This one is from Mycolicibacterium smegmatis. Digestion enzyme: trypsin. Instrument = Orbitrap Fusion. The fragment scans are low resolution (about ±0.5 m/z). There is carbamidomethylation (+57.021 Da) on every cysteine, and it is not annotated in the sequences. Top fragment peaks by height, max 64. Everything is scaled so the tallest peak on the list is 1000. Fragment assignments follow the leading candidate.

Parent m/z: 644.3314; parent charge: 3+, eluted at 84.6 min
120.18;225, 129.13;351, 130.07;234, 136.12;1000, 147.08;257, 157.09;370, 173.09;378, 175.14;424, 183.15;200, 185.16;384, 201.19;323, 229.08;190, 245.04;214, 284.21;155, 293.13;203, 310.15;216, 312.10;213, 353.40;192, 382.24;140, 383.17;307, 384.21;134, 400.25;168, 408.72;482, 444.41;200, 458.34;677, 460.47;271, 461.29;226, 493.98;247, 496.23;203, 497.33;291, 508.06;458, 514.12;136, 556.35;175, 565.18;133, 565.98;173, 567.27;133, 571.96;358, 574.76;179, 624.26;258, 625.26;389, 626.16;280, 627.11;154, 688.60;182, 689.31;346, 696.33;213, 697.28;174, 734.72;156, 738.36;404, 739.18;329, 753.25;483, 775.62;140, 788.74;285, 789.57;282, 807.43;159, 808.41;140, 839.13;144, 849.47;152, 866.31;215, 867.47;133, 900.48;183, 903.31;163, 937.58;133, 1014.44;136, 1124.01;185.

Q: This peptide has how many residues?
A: The peptide is 16 residues long.

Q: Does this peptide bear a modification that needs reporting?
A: No, none.

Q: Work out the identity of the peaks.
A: 147.08 y1 +K, 310.15 y2 +Y, 496.23 y4 +DA, 625.26 y5 +E, 738.36 y6 +I, 753.25 y12++, 157.09 b3++ +KAL, 497.33 b5 +IA, 807.43 b7 +FY, 129.13 y1-H2O, 293.13 y2-NH3, 849.47 y7-NH3, 183.15 b2-NH3, 866.31 y7 or y14++, 120.18 immonium F, 136.12 immonium Y

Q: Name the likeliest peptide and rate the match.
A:
* KALIAFYEEQIEDAYK - 99%

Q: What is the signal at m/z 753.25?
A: You are looking at y12++ at m/z 753.25, which corresponds to the last 12 residues (AFYEEQIEDAYK), charge 2+.